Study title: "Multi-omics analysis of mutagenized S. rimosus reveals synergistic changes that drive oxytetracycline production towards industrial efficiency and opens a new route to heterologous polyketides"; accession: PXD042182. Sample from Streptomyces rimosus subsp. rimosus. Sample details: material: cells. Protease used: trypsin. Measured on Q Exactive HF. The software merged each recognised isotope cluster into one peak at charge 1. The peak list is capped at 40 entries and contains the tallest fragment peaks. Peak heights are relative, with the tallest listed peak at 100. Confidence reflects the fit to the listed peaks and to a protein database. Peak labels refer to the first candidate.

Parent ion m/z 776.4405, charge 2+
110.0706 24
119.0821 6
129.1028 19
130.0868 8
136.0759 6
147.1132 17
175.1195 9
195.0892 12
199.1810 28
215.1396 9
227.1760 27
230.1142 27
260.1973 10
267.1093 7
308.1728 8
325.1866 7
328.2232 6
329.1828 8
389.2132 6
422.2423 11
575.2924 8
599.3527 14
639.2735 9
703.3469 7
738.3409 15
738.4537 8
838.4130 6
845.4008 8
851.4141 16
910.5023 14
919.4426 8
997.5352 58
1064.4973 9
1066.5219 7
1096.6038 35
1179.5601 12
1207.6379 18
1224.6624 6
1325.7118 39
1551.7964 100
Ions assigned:
ion	m/z
imm H	110.0706
y1-H2O	129.1028
y1-NH3	130.0868
y1	147.1132
a2	199.1810
int. LT	215.1396
b2	227.1760
int. TQ	230.1142
y2	260.1973
b3	328.2232
int. TQV	329.1828
y6	738.4537
y8	910.5023
y9	997.5352
y10	1096.6038
y11-NH3	1207.6379
y11	1224.6624
y12	1325.7118
Possible peptides:
#1 ILTQVSGDHLEVIK [very high, 99%]
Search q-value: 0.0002; Neutral mass: 1550.866 Da; Order taken from the database: G7-D8, H9-V12